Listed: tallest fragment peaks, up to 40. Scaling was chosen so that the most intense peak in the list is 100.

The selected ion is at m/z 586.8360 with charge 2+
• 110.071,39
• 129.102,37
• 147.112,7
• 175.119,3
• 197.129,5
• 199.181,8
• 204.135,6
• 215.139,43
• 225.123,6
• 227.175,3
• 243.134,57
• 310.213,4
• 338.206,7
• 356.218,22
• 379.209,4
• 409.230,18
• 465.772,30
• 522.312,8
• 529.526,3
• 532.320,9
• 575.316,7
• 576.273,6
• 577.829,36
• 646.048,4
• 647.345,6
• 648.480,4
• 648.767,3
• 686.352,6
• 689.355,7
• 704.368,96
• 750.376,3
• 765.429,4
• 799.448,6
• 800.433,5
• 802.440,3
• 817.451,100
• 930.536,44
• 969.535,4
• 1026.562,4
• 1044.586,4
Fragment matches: 129.102: y1-H2O, 147.112: y1, 199.181: int(LI-CO), 204.135: y2, 215.139: a2, 225.123: b2-H2O, 227.175: int(LI), 243.134: b2, 338.206: b3-H2O, 356.218: b3, 409.230: y8 2+, 465.772: y9 2+, 522.312: y10 2+, 532.320: y5, 577.829: p-H2O 2+, 647.345: y6, 686.352: y7-H2O, 704.368: y7, 799.448: y8-H2O, 800.433: y8-NH3, 817.451: y8, 930.536: y9, 969.535: b9, 1026.562: b10
Sequences that fit: {"ELIIGDRATGK": "secure"}
Mods: none
Calculated monoisotopic mass: 1171.6561 Da
Precursor mass error: +1.2 ppm
Share of listed intensity explained: 84%

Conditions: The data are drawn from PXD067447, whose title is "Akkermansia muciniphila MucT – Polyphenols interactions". Biological source: Akkermansia muciniphila ATCC BAA-835. The sample: strain: MucT (ATCC BAA-835); material: cells; medium: basal medium; treatment: vehicle control; time: 21 h. Digestion of the proteins employed trypsin. Setup: Orbitrap Exploris 480, HCD.